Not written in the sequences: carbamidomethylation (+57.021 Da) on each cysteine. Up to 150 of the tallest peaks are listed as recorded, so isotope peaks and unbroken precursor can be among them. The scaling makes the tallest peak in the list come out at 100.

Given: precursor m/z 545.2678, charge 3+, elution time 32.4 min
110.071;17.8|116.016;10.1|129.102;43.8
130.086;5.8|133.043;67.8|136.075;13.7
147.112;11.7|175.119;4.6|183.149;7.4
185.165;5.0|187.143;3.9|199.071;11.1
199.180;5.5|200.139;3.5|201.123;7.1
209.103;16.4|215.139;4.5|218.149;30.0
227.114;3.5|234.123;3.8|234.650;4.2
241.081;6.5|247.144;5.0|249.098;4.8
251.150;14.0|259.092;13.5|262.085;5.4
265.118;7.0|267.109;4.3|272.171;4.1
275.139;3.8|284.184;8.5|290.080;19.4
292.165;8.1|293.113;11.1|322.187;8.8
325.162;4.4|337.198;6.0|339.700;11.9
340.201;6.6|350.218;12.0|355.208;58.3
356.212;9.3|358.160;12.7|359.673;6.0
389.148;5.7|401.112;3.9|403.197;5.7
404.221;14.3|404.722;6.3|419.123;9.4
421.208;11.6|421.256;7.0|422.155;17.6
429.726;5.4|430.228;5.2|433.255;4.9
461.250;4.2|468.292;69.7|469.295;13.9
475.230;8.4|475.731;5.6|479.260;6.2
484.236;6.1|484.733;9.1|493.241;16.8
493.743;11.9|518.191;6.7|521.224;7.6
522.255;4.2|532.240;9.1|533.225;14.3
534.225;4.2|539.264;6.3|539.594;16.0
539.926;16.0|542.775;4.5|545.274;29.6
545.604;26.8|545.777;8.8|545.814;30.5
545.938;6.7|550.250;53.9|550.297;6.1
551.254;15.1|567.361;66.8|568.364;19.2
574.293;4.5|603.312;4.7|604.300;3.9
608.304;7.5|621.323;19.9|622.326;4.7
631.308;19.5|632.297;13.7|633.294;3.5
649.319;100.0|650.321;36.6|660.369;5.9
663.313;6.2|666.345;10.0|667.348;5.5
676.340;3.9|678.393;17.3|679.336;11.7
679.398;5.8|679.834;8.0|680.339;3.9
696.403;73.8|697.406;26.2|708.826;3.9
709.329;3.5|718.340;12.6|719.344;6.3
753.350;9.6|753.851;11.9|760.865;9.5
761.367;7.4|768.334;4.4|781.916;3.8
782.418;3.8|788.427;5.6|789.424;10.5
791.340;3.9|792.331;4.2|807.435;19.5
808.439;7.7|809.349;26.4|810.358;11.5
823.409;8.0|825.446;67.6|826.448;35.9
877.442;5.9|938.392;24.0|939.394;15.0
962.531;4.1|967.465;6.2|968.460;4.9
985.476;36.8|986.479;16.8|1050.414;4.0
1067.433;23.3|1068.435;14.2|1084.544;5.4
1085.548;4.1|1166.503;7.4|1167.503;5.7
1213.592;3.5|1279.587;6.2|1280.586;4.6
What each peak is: y1 +K 147.112 | y2 +A 218.149 | y3 +H 355.208 | y4 +L 468.292 | y4(2+) 234.650 | y5 +V 567.361 | y5(2+) 284.184 | y6 +E 696.403 | y7 +E 825.446 | y8 +C 985.476 | y8(2+) 493.241 | y9 +V 1084.544 | y9(2+) 542.775 | y10 +E 1213.592 | y12(2+) +YE 753.350 | b2 +KY 292.165 | b3 +E 421.208 | b4 +E 550.250 | b5 +V 649.319 | b5(2+) 325.162 | b6 +C 809.349 | b7 +E 938.392 | b8 +E 1067.433 | b9 +V 1166.503 | b10 +L 1279.587 | b11(2+) +H 708.826 | y1-18 129.102 | y1-17 130.086 | y2-18 200.139 | y2-17 201.123 | y3-18 337.198 | y6-18 678.393 | y6-18(2+) 339.700 | y7-18 807.435 | y7-18(2+) 404.221 | y8-18 967.465 | y8-18(2+) 484.236 | y8-17(2+) 484.733 | b2-17 275.139 | b3-18 403.197 | b4-18 532.240 | b4-17 533.225 | b5-18 631.308 | b5-17 632.297 | b6-18 791.340 | b8-17 1050.414 | a4 522.255 | a5 621.323 | precursor-18(3+) 539.264 | precursor-17(3+) 539.594 | int HA 209.103 | int EE-18 241.081 | int LH 251.150 | int EE 259.092 | int CE-28 262.085 | int YE-28 265.118 | int CE 290.080 | int YE 293.113 | int LHA 322.187 | int VLH 350.218 | int EEV 358.160 | int EVC 389.148 | int CEE-18 401.112 | int CEE 419.123 | int VLHA 421.256 | int YEE 422.155 | int EVLH 479.260 | int EEVC 518.191 | int YEEV 521.224 | immonium H 110.071 | immonium C(cam) 133.043 | immonium Y 136.075 | y6-18(2+) isotope 340.201 | y3 isotope 356.212 | y7-18(2+) isotope 404.722 | y4 isotope 469.295 | y8(2+) isotope 493.743 | b4-17 isotope 534.225 | precursor-17(3+) isotope 539.926 | b4 isotope 551.254 | y5 isotope 568.364 | a5 isotope 622.326 | b5-17 isotope 633.294 | b5 isotope 650.321 | y6-18 isotope 679.398 | y6 isotope 697.406 | b11(2+) isotope 709.329 | y12(2+) isotope 753.851 | y7-18 isotope 808.439 | b6 isotope 810.358 | y7 isotope 826.448 | b7 isotope 939.394 | y8-18 isotope 968.460 | y8 isotope 986.479 | b8 isotope 1068.435 | y9 isotope 1085.548 | b9 isotope 1167.503 | b10 isotope 1280.586
Candidate: KYEEVCEEVLHAK
Estimated probability: 0.99
Share of listed intensity explained: 81%
Cleavages seen: 12 of 12
From protein: Uveal autoantigen with coiled-coil domains and ankyrin repeats (UACA, Q9BZF9)
Organism: Homo sapiens
Neutral mass: 1632.782 Da

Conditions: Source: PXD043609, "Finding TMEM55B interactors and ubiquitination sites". Material from Homo sapiens was analysed. Sample conditions: strain: U2OS; material: cells; genotype: overexpression of TMEM55B-GFP; extract: GFP immunoprecipitation, gel bands. Digest: trypsin. Data were collected with HCD fragmentation on Orbitrap Fusion Lumos.